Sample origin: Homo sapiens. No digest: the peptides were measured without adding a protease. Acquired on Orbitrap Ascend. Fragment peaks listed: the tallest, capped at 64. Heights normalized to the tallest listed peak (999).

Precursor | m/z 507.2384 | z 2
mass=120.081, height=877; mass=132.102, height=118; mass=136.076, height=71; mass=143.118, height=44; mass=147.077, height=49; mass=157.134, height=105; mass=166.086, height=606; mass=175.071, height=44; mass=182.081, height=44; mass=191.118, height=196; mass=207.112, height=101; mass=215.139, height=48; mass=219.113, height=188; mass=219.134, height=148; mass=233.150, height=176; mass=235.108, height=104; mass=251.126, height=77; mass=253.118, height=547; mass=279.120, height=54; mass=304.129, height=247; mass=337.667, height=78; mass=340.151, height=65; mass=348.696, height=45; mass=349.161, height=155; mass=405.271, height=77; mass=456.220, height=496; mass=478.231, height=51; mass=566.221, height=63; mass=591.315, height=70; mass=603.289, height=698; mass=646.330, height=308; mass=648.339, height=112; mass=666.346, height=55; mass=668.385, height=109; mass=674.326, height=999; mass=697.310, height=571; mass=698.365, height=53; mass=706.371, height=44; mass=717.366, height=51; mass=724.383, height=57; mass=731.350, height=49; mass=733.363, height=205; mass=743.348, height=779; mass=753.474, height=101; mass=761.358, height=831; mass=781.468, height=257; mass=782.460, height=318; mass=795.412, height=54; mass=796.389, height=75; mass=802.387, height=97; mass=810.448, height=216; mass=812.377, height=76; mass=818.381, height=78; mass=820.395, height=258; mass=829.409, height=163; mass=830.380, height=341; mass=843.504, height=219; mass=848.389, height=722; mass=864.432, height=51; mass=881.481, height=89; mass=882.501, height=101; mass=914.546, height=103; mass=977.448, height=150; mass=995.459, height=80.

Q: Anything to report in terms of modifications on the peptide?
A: No modifications to list.

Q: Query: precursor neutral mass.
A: (m/z − 1.00728) × 2 = 1012.462 Da.

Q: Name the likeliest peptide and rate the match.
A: RSPDFASSF (99%)

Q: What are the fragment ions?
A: 120.08: immonium F; 147.08: internal SS-28; 166.09: y1; 175.07: internal SS; 191.12: internal FA-28; 219.11: internal FA; 235.11: y2-18; 253.12: y2; 337.67: b6(2+); 340.15: y3; 456.22: b4; 603.29: b5; 646.33: a6; 674.33: b6; 733.36: a7; 743.35: b7-18; 761.36: b7; 820.40: a8; 830.38: b8-18; 848.39: b8

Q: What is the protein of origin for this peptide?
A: Calcium and integrin-binding protein 1 (CIB1, Q99828), residues 179 to 187.

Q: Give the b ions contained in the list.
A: b4, b5, b6, b7 and b8.